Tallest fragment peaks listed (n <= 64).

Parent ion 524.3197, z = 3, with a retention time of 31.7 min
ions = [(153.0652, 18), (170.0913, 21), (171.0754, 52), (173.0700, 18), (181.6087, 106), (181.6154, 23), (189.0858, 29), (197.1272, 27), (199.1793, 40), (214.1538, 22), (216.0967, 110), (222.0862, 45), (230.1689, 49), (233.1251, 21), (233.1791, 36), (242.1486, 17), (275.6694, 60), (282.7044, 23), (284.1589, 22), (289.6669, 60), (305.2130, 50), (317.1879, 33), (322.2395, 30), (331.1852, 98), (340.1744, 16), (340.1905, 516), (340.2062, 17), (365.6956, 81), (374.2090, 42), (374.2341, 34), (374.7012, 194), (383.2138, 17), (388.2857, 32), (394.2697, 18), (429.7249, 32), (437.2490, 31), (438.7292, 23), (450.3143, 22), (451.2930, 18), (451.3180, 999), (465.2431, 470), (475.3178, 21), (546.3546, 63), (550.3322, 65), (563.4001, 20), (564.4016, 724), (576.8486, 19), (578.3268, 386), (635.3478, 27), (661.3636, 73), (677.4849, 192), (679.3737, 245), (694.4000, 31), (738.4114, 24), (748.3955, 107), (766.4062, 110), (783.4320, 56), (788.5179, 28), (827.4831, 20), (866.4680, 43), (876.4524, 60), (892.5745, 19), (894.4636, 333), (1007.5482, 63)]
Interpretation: (tmtpro)-C(cam)ITSQLIK(tmtpro) (high)
Molecular formula: C57[13C]14H125N13[15N]4O19S; Theoretical neutral mass: 1569.9409 Da; Cleavages seen: 7 of 7; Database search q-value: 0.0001; Organism: Homo sapiens; Measured neutral mass: 1569.937 Da
Fragment annotation:
ion	m/z
TS-H2O internal	171.0754
TS internal	189.0858
QL-CO internal	214.1538
SQ internal	216.0967
QL internal	242.1486
y2(2+)	282.7044
cleaved tag	305.2130
a1	437.2490
y1	451.3180
b1	465.2431
a2	550.3322
y2	564.4016
b2	578.3268
b3-H2O	661.3636
y3	677.4849
b3	679.3737
a4	738.4114
b4-H2O	748.3955
b4	766.4062
y4-NH3	788.5179
a5	866.4680
b5-H2O	876.4524
y5	892.5745
b5	894.4636
b6	1007.5482

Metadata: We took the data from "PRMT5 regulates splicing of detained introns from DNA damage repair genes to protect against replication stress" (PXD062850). Taxonomy: Homo sapiens. Experimental condition: material: Merkel cell carcinoma cells. Peptides were produced with trypsin as the protease. Note that the data were acquired on Orbitrap Eclipse with HCD fragmentation.